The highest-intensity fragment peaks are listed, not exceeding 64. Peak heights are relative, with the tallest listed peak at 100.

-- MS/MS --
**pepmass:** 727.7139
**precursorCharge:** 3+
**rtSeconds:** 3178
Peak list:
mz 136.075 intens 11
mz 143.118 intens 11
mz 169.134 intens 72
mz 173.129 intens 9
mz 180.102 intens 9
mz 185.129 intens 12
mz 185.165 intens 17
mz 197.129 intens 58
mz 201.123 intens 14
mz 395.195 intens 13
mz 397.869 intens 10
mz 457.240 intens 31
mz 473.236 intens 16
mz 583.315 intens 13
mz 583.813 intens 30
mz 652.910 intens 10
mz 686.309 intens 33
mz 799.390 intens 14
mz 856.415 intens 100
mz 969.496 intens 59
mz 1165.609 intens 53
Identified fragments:
mz,ion
173.129,internal-TV-CO
185.129,y1
197.129,b2-CH4SO
201.123,internal-TV
457.240,y5
583.315,y12++
686.309,y7
799.390,y8
856.415,y9
969.496,y10
1165.609,y12
Interpretation: IM[Oxidation]DQAITVGAPVIGLNDSGGAR[Label:13C(6)15N(4)] (confidence 90%)
PTMs: oxidation on M2 and a heavy SILAC label on R22 | Error: +2.9 ppm | Protein match: Propionyl-CoA carboxylase beta chain, mitochondrial (PCCB, P05166) | Residues: 144-165 | Measured neutral mass: 2180.120 Da | Residues the ladder does not order: I1-A10, P11-V12, N16-D17, S18-A21

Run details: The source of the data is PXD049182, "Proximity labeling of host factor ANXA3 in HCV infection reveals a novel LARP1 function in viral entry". Sample details: organism: Homo sapiens; hepatitis C virus; strain: Huh7.5; material: cell lysate streptavidin pull-down; extract: biotinylated proteins, streptavidin enrichment, in-gel trypsin digest. Enzymatic digestion was performed using trypsin. Note that the data were acquired on Q Exactive with HCD fragmentation.